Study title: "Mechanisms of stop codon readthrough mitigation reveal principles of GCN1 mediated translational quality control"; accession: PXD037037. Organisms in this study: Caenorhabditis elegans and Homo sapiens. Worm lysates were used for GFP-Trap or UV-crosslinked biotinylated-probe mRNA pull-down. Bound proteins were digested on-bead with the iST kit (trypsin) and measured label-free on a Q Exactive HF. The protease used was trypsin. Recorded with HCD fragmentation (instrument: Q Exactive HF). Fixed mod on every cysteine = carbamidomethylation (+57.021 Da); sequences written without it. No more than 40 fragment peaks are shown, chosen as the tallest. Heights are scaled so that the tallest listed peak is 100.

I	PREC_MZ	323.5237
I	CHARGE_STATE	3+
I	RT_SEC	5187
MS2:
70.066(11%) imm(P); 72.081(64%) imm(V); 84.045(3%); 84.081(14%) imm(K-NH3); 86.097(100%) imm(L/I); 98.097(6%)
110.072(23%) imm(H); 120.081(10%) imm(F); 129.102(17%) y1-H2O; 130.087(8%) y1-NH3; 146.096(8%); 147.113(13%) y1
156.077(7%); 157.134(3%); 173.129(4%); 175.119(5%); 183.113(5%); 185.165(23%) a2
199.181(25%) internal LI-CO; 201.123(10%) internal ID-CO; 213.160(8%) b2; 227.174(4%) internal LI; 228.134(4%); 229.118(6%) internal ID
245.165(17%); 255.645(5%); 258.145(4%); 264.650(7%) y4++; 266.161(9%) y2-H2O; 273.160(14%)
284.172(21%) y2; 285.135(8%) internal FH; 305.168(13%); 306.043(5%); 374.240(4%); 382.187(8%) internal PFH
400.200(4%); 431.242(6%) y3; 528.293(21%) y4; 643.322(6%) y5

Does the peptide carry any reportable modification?
No, none.

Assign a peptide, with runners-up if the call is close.
VLIDPFHK
Est. probability: 99%